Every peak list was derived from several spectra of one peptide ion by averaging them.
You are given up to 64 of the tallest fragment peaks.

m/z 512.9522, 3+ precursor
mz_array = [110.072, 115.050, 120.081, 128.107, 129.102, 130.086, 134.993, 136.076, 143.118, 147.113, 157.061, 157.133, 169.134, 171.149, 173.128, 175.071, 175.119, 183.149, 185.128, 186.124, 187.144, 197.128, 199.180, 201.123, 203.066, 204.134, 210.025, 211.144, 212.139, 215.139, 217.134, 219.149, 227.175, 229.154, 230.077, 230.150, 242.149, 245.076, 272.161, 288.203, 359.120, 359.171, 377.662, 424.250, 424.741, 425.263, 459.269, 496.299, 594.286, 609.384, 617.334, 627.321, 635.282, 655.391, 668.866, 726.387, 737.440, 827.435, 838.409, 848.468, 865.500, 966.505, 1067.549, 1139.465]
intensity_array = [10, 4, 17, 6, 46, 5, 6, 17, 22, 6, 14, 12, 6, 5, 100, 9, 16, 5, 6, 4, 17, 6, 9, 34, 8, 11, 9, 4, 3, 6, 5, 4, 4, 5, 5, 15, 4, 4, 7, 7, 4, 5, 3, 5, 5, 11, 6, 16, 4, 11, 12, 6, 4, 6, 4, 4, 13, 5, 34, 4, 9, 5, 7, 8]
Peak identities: y1 +K (147.113), y2 +G (204.134), y5 +NFE (594.286), y7 +PF (838.409), y8 +K (966.505), y9 +T (1067.549), y12 2+ +AVV (668.866), b2 +TV (201.123), b3 +A (272.161), y1-H2O (129.102), y1-NH3 (130.086), y2-H2O (186.124), a2 (173.128), internal PFN (359.171), internal PFNFE (635.282), immonium F (120.081)
Best candidate: TVAVVTKPFNFEGK, probability 99%
Chemical formula: C72H113N17O20
Monoisotopic mass: 1535.8348 Da
Share of listed intensity explained: 44%
Source protein: Cell division protein FtsZ (ftsZ, P0A9A6)
Species: Escherichia coli
Order not shown by the fragments: T1-V2, P8-F9, N10-E12

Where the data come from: The sample was obtained from Escherichia coli. Peptide fragmentation: HCD.